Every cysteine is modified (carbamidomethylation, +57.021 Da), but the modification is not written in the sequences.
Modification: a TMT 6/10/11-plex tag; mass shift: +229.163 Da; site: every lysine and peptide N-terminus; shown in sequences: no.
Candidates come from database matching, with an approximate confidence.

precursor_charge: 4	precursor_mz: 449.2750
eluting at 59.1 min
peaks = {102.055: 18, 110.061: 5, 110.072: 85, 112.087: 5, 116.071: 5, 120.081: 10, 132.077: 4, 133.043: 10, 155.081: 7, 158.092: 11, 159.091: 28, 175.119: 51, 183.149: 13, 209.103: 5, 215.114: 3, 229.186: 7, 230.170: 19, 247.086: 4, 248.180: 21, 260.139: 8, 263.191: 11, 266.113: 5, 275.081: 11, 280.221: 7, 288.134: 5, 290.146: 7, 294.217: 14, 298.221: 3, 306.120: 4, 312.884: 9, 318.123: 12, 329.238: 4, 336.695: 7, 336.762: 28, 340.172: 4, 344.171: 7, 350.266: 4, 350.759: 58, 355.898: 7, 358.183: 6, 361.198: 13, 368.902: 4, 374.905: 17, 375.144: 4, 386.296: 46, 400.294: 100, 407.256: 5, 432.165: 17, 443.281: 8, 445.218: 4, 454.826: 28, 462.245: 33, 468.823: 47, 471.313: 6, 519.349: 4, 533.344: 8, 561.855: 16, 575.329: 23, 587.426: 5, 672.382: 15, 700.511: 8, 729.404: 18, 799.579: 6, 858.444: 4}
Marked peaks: [(102.055, "immonium E"), (110.072, "immonium H"), (112.087, "immonium R-NH3"), (155.081, "internal GP"), (158.092, "y1-NH3"), (159.091, "immonium W"), (175.119, "y1"), (230.170, "tag ion"), (260.139, "internal TW-CO"), (288.134, "internal TW"), (294.217, "b1++"), (312.884, "b4+++"), (336.695, "y5++"), (344.171, "y2-NH3"), (350.759, "b2++"), (355.898, "b5+++"), (361.198, "y2"), (374.905, "b6+++"), (400.294, "b3++"), (407.256, "b7+++"), (445.218, "y3-NH3"), (462.245, "y3"), (468.823, "b4++"), (533.344, "b5++"), (561.855, "b6++"), (575.329, "y4"), (587.426, "b1"), (672.382, "y5"), (700.511, "b2"), (729.404, "y6"), (799.579, "b3"), (858.444, "y7")]
Best match: KLVHEGPLTWR (confident)
PTMs: only the fixed ones | Monoisotopic mass: 1793.0718 Da | Precursor mass error: -0.5 ppm | Share of listed intensity explained: 68% | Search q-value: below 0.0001 | Protein: Rho guanine nucleotide exchange factor 1 (Arhgef1, Q61210) | Neutral mass: 1793.071 Da | Residues the ladder does not order: none

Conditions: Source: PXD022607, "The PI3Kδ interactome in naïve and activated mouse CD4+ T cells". The specimen is from Mus musculus. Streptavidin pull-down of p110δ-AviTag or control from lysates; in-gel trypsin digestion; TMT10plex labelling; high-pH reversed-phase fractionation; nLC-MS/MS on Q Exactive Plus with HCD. Experimental condition: material: CD4+ T cell blasts; extract: streptavidin affinity purification; mixed: p110δ-AviTag vs control pull-down, unstimulated vs TCR-stimulated. Digestion: trypsin. Tandem mass spectra were obtained on Q Exactive Plus by means of HCD fragmentation.